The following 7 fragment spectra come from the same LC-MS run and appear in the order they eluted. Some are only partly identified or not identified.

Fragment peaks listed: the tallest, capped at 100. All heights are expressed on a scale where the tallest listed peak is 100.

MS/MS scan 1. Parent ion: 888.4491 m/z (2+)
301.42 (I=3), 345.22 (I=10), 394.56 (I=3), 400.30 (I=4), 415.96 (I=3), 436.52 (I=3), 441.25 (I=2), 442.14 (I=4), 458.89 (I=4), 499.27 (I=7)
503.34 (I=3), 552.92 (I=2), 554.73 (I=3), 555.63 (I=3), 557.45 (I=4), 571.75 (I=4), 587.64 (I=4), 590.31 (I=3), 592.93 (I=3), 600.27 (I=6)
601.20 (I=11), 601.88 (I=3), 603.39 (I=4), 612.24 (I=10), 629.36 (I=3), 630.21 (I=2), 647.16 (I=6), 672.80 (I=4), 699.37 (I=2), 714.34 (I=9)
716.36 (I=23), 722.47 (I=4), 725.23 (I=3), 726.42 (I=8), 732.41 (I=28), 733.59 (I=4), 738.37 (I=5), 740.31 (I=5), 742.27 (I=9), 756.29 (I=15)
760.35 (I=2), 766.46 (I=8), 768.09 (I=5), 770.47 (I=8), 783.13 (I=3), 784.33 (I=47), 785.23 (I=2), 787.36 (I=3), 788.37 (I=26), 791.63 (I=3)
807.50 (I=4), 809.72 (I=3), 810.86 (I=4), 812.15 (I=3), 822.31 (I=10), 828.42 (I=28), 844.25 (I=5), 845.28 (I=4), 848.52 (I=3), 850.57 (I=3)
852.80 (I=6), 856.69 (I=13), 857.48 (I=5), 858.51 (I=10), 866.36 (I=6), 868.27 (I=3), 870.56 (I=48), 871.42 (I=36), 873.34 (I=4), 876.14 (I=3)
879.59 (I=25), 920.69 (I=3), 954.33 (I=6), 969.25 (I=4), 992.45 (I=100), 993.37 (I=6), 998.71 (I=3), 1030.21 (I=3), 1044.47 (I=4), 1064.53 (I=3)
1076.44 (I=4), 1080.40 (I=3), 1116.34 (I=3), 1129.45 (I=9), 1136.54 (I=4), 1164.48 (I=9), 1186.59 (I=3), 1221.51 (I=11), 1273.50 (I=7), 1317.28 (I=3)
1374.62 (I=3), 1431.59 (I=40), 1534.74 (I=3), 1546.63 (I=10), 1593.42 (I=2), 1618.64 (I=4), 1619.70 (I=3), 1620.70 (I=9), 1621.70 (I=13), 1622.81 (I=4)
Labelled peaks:
y_4	442.14
y_6 +GP[+15.9949]	612.24
y_7 +I	725.23
y_8 +P	822.31
y_10 +P[+15.9949]G	992.45
y_11 +H	1129.45
y_12 +G	1186.59
y_13 +S	1273.50
y_14 +T	1374.62
y_15 +G	1431.59
y_15^2	716.36
b_1 +[+229.1629]-D	345.22
b_4 +GTS	590.31
b_5 +G	647.16
b_6 +H	784.33
b_8 +P[+15.9949]G	954.33
b_10 +PI	1164.48
b_11 +G	1221.51
a_6	756.29
a_10	1136.54
p-H2O^2	879.59
b_6 13C	785.23
y_10 13C	993.37
Proposed sequence: [+229.1629]-DGTSGHP[+15.9949]GPIGP[+15.9949]P[+15.9949]GPR (65%); or [+229.1629]-DGTSGHP[+15.9949]GPIGPP[+15.9949]GP[+15.9949]R (10%); or none of these (25%)
Too few site-determining ions to place the modification firmly.
Measured neutral mass: 1774.884 Da

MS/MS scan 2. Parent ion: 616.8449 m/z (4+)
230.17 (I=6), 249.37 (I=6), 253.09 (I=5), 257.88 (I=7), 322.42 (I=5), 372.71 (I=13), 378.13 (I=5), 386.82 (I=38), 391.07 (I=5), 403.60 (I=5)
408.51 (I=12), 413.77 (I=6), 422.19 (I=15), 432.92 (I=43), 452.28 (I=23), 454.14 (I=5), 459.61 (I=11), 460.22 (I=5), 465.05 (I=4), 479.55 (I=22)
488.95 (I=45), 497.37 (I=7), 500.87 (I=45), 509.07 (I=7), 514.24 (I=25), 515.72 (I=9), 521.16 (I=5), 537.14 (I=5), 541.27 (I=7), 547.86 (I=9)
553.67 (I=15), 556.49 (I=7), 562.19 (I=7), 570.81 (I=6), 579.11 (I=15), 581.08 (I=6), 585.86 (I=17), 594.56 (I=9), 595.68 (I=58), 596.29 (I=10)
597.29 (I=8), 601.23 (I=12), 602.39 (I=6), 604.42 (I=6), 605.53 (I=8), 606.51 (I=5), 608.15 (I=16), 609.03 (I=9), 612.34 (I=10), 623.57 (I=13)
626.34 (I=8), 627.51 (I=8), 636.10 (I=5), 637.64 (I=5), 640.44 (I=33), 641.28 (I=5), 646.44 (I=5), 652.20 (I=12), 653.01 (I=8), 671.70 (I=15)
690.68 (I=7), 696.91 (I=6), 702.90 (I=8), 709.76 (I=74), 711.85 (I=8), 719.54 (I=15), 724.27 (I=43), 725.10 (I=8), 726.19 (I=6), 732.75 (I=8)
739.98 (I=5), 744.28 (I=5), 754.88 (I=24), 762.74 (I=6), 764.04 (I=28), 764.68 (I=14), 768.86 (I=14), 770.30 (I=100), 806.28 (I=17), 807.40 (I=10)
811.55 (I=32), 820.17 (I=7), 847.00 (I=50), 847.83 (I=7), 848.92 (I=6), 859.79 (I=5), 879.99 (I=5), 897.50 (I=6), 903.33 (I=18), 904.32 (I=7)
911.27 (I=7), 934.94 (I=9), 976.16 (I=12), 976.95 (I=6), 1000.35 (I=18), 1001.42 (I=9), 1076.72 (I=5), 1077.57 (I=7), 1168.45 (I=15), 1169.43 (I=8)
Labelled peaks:
y_6	596.29
y_8 +PI	806.28
y_8^2	403.60
y_9 +P	903.33
y_10 +P	1000.35
y_10^2	500.87
y_12 +PA	1168.45
y_14^2 +LR	719.54
y_16^2 +PS	811.55
y_17^2 +A	847.00
y_18^3 +E	608.15
y_19^2 +E	976.16
b_2 +K[+229.1629]R	514.24
b_4^2 +EE	386.82
b_5^2 +A	422.19
b_11^2	732.75
b_11^3	488.95
b_13^3 +PP	553.67
b_15^2 +PI	934.94
b_19^3	709.76
y_6-NH3	579.11
y_9^2 or y_4	452.28
b_11-H2O^2 or b_11-NH3^2	724.27
p-H2O^4	612.34
y_8 13C	807.40
y_9 13C	904.32
y_10 13C	1001.42
y_12 13C	1169.43
Proposed sequence: K[+229.1629]REEAPSLRPAPPPISGGGYR (90%); or [+229.1629]-KREEAPSLRPAPPPISGGGYR (5%)
Too few site-determining ions to place the modification firmly.
Precursor mass error: -1.8 ppm
Source protein: Fibrinogen beta chain (FGB, P02675)
Location: 52-72
Taxon: Homo sapiens
Measured neutral mass: 2463.350 Da

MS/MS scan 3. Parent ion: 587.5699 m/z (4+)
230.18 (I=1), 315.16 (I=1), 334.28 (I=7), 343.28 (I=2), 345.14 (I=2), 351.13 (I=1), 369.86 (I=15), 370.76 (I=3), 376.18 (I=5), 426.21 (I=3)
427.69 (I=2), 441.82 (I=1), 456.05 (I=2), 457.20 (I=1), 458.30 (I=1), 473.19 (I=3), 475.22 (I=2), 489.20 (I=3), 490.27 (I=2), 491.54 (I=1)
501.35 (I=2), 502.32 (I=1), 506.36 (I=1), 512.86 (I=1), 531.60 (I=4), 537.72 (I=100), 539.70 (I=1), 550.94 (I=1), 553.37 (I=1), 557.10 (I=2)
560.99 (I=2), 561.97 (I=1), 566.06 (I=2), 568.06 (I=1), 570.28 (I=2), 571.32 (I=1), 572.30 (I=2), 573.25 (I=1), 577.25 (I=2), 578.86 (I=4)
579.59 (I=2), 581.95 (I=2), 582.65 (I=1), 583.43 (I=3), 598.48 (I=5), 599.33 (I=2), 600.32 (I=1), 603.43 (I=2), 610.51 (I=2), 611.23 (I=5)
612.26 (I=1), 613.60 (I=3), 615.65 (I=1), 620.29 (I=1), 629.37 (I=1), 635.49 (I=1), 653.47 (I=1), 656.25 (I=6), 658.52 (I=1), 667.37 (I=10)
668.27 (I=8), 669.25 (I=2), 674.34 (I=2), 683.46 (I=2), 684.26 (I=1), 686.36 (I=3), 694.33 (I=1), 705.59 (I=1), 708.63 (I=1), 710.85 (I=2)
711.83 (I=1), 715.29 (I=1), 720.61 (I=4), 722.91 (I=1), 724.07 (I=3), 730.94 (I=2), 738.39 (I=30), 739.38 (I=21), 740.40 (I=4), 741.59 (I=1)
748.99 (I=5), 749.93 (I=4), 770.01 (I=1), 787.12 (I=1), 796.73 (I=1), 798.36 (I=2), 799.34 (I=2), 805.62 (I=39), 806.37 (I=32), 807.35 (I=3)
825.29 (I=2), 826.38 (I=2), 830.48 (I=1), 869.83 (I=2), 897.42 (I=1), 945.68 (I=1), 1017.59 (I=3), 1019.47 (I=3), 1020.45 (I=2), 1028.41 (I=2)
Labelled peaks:
y_12^2	598.48
y_15^2 +GED	748.99
y_16^2 +P[+15.9949]	805.62
y_16^3	537.72
b_1 +[+229.1629]-L	343.28
b_4 +GPL	610.51
b_5 +G	667.37
b_6 +A	738.39
b_6^2	369.86
b_12^2	683.46
Proposed sequence: [+229.1629]-LGPLGAP[+15.9949]GEDGRP[+15.9949]GPP[+15.9949]GSIGIR (70%); or none of these (30%)
Measured neutral mass: 2346.250 Da

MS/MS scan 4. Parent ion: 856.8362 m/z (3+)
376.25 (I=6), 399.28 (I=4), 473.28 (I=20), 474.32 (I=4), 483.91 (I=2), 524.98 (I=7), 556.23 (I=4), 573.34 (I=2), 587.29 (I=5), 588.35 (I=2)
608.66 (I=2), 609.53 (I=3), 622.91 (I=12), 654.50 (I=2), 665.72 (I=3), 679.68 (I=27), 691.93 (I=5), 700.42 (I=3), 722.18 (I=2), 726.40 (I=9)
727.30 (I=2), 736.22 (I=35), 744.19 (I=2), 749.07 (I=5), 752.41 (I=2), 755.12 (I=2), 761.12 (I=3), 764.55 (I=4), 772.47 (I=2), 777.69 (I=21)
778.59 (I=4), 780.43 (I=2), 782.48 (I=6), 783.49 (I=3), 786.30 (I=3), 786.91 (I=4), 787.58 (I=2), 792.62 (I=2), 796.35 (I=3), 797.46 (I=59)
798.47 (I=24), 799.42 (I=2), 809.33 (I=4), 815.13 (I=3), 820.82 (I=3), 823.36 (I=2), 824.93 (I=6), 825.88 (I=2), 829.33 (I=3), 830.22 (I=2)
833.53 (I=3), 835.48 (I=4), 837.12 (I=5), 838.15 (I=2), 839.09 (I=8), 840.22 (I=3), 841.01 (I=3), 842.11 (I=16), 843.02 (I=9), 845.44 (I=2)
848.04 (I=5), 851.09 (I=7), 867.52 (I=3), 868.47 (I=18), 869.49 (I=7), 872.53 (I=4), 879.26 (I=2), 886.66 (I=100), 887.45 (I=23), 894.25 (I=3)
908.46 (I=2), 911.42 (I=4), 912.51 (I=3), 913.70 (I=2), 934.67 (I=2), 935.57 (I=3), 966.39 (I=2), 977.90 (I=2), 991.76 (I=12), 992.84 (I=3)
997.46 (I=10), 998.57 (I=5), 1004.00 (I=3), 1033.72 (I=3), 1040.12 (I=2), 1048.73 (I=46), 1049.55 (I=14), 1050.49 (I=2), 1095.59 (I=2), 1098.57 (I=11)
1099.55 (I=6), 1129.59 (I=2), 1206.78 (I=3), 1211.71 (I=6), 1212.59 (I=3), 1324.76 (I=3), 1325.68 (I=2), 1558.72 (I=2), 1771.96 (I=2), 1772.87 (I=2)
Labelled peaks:
y_1 +K[+229.1629]	376.25
y_2 +P	473.28
y_3 +N	587.29
y_4 +L	700.42
y_5 +P	797.46
y_5^2	399.28
y_6 +A	868.47
y_7 +E	997.46
y_8 +T	1098.57
y_9 +L	1211.71
y_10 +L	1324.76
y_12^2 +PV	761.12
b_3 +[+229.1629]-RVA	556.23
b_5 +PE	782.48
b_6 +E	911.42
b_9^2 +HPV	622.91
b_10^2 +L	679.68
b_11^2 +L	736.22
b_14 +TEA	1771.96
b_14^2	886.66
b_16^2 +PL	991.76
b_17^2 +N	1048.73
y_5-NH3	780.43
b_12-H2O^2	777.69
b_13-H2O^2	842.11
y_2 13C	474.32
y_3 13C	588.35
b_5 13C	783.49
y_5 13C	798.47
y_6 13C	869.49
y_7 13C	998.57
y_8 13C	1099.55
y_9 13C	1212.59
y_10 13C	1325.68
b_14 13C	1772.87
Proposed sequence: [+229.1629]-RVAPEEHPVLLTEAPLNPK[+229.1629] (99%)
Precursor mass error: +1.0 ppm
Measured neutral mass: 2567.487 Da

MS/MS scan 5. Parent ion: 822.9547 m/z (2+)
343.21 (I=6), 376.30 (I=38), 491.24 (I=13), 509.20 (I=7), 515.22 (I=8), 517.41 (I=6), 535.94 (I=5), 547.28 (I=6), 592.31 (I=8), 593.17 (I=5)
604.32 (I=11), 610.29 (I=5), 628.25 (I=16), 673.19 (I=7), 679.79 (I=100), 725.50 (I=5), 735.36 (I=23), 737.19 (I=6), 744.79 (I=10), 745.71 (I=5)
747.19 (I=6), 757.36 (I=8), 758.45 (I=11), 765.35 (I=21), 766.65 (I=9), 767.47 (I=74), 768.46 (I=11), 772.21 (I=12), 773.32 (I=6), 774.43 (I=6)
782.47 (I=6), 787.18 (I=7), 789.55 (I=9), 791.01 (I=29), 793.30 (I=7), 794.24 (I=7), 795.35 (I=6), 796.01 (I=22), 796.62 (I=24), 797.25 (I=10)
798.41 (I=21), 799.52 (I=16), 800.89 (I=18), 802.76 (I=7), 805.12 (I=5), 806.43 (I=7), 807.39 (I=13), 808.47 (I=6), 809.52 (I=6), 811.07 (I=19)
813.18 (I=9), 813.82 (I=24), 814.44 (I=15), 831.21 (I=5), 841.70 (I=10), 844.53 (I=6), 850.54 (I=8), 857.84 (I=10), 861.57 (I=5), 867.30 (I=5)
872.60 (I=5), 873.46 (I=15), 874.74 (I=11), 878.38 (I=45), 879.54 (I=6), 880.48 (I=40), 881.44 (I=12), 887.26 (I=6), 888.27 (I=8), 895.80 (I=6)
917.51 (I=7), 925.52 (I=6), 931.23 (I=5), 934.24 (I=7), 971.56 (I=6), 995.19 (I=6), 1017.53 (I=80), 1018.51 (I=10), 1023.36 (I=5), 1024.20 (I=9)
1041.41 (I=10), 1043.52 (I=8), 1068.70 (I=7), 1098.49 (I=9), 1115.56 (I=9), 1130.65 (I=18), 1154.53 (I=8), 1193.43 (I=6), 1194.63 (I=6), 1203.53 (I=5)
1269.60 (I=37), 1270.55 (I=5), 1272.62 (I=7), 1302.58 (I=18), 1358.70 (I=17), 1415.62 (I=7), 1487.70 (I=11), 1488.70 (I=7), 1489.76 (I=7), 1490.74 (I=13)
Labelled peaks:
y_1 +K[+229.1629]	376.30
y_2 +D	491.24
y_3 +L	604.32
y_4 +Y	767.47
y_5 +I	880.48
y_6 +H	1017.53
y_7 +I	1130.65
y_9 +PM	1358.70
y_9^2	679.79
b_5	515.22
b_6 +I	628.25
b_7 +H	765.35
b_8 +I	878.38
b_9 +Y	1041.41
b_10 +L	1154.53
b_11 +D	1269.60
b_6-H2O	610.29
p-H2O^2	813.82
y_4 13C	768.46
b_8 13C	879.54
y_5 13C	881.44
y_6 13C	1018.51
b_11 13C	1270.55
Proposed sequence: TGQPMIHIYLDK[+229.1629] (99%)
Precursor mass error: +2.5 ppm
Source protein: RNA-binding protein EWS (EWSR1, Q01844)
Location: 393-404
Taxon: Homo sapiens
Measured neutral mass: 1643.895 Da

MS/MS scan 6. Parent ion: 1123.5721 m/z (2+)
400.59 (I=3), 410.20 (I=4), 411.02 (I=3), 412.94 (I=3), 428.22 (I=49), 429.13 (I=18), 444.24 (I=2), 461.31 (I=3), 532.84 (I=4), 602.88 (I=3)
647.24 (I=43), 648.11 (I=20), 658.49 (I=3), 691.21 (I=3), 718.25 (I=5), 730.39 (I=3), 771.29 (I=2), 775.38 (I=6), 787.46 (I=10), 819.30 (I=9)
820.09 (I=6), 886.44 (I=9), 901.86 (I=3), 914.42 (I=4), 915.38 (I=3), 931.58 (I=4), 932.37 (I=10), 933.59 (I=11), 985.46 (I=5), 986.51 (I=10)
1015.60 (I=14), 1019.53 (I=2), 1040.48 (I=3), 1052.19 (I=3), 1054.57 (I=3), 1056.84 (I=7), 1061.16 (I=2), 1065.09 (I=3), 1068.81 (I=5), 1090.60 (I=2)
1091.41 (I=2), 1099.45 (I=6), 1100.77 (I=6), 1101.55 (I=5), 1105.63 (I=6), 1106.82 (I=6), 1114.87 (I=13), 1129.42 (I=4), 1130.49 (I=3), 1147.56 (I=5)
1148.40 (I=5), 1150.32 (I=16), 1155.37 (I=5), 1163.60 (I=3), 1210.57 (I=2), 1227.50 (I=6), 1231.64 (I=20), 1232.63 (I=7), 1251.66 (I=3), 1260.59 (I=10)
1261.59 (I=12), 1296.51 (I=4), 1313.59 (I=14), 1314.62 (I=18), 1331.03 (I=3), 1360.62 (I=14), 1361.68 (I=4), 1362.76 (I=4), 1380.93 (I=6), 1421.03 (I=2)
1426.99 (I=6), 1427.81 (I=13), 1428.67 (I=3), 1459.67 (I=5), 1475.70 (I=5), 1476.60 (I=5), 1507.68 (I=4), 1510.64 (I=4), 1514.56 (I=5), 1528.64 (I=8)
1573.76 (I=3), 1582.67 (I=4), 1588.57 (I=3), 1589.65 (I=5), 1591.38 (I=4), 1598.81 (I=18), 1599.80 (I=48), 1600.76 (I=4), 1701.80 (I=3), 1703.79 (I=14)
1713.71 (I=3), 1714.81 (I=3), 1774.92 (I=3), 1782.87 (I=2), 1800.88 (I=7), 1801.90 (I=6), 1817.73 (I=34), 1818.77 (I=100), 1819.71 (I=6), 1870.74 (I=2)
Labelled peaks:
y_4	428.22
y_7 +N[+0.9840]ID	771.29
y_9 +TN	986.51
y_10 +I	1099.45
y_11 +Q	1227.50
y_12 +S	1314.62
y_13 +L	1427.81
y_14 +T	1528.64
y_15 +A	1599.80
b_2 +[+229.1629]-AC[+57.0215]	461.31
b_4 +AD	647.24
b_5 +A	718.25
b_6 +T	819.30
b_7 +L	932.37
b_8 +S	1019.53
b_9 +Q	1147.56
b_10 +I	1260.59
b_11 +T	1361.68
b_12 +N	1475.70
b_14 +N[+0.9840]I	1703.79
b_15 +D	1818.77
y_4-H2O	410.20
y_11-NH3	1210.57
y_12-H2O	1296.51
y_15-NH3	1582.67
b_7-H2O	914.42
b_9-H2O	1129.42
b_13-NH3	1573.76
b_15-H2O	1800.88
y_4 13C	429.13
b_4 13C	648.11
y_13 13C	1428.67
b_12 13C	1476.60
y_15 13C	1600.76
b_15 13C	1819.71
Proposed sequence: [+229.1629]-AC[+57.0215]ADATLSQITNN[+0.9840]IDPVGR (60%); or [+229.1629]-AC[+57.0215]ADATLSQITN[+0.9840]NIDPVGR (30%)
Too few site-determining ions to place the modification firmly.
Source protein: Guanine nucleotide-binding protein G(I)/G(S)/G(T) subunit beta-1 (GNB1, P62873)
Location: 24-42
Taxon: Homo sapiens
Measured neutral mass: 2245.130 Da

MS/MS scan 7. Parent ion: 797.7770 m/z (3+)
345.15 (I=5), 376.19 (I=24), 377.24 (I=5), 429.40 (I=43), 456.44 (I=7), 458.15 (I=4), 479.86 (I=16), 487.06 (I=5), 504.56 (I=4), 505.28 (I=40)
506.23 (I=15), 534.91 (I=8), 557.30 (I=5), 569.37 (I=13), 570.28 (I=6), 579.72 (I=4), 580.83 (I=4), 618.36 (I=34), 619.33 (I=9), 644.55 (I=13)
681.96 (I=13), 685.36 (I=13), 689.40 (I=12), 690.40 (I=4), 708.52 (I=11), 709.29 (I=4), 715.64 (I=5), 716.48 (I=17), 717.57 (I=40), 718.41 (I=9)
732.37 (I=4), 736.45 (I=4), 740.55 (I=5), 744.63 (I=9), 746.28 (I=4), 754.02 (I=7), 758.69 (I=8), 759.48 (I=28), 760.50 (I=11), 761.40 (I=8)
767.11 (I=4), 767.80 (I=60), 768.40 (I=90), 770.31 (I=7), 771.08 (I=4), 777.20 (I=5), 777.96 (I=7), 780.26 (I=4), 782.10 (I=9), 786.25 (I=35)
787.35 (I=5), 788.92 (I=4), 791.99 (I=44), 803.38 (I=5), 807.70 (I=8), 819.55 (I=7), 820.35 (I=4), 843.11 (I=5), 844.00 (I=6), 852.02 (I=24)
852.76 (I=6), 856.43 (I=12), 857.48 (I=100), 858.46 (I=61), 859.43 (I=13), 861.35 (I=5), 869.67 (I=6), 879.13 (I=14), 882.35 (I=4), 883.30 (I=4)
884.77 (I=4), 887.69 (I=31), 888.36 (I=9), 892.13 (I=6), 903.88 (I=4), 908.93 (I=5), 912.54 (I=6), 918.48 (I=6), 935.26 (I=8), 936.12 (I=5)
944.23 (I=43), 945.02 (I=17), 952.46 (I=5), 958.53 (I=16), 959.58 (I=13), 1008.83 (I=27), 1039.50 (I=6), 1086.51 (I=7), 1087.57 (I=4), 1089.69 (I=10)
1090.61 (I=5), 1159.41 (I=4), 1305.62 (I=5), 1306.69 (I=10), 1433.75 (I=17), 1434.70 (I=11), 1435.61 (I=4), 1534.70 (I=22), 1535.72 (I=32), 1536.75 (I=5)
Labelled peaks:
y_1 +K[+229.1629]	376.19
y_2 +E	505.28
y_3 +I	618.36
y_4 +A	689.40
y_4^2	345.15
y_6 +PA	857.48
y_6^2	429.40
y_7 +T	958.53
y_7^2	479.86
y_9 +GA	1086.51
b_2 +[+229.1629]-LL	456.44
b_3 +L	569.37
b_4 +F	716.48
b_6 +SD	918.48
b_10	1305.62
b_11^2 +G	681.96
b_12 +A	1433.75
b_12^2	717.57
b_13 +T	1534.70
b_13^2	768.40
b_15^2 +PA	852.02
b_16^2 +A	887.69
b_17^2 +I	944.23
b_18^2 +E	1008.83
y_9-H2O^2	534.91
b_10-H2O^2	644.55
b_12-H2O^2	708.52
b_17-H2O^2	935.26
p-H2O^3	791.99
y_1 13C	377.24
y_2 13C	506.23
b_3 13C	570.28
y_3 13C	619.33
y_4 13C	690.40
y_6 13C	858.46
y_9 13C	1087.57
b_12 13C	1434.70
Proposed sequence: [+229.1629]-LLLFSDGN[+0.9840]SQGATPAAIEK[+229.1629] (60%); or [+229.1629]-LLLFSDGNSQ[+0.9840]GATPAAIEK[+229.1629] (35%)
Too few site-determining ions to place the modification firmly.
Source protein: Collagen alpha-1(VI) chain (COL6A1, P12109)
Location: 939-957
Taxon: Homo sapiens
Measured neutral mass: 2390.309 Da

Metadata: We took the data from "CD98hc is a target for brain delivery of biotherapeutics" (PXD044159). Species of origin: Homo sapiens. Brain capillaries lysed in DDM buffer, sonicated, reduced/alkylated, TCA-precipitated, LysC/trypsin digested, TMT 10-plex labelled, pooled, high-pH reversed-phase fractionated into 8 fractions; LC-MS2/MS3 on Orbitrap Fusion. Proteolysis was carried out with trypsin. Run on Orbitrap Fusion, fragmented with CID. Expect fragment mass errors of up to 0.5 m/z.